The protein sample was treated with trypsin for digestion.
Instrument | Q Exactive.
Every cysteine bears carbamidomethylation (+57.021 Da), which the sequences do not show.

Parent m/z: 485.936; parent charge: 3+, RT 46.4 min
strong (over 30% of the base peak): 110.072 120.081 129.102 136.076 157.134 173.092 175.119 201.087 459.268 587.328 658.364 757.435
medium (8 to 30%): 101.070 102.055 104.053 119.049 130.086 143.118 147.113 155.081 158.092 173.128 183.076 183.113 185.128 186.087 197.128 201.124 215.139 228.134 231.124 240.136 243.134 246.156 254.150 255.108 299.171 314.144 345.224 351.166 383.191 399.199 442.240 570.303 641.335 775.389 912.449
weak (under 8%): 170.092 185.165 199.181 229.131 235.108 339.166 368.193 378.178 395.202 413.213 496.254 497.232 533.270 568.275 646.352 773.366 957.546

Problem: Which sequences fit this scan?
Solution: AELNASLVAQNVAR
ID confidence: 99%

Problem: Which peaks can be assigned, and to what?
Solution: y6 658.364; y1 175.119; y4 459.268; y5 587.328; b2 201.087; y7 757.435; a2 173.092; Imm-E 102.055; y2 246.156; internal EL-CO 215.139; y5-NH3 570.303; internal LN 228.134; internal SL 201.124; y1-NH3 158.092; y3 345.224; internal LNA 299.171; Imm-Q 101.070; internal SL-CO 173.128; y4-NH3 442.240; internal NA 186.087; y6-NH3 641.335; internal EL 243.134; b2-H2O 183.076; internal AQN 314.144; internal SL-H2O 183.113; b6-H2O 568.275; internal VAQN 413.213; y2-NH3 229.131; y9 957.546

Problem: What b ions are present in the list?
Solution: b2.

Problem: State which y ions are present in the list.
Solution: y1, y2, y3, y4, y5, y6, y7 and y9.

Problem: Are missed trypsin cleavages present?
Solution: No, none.

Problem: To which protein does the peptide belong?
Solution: Small ribosomal subunit protein uS3 (rpsC, A0A0B7H212, Treponema phagedenis), residues 111 to 124 (not unique: other genes encoding it, 1).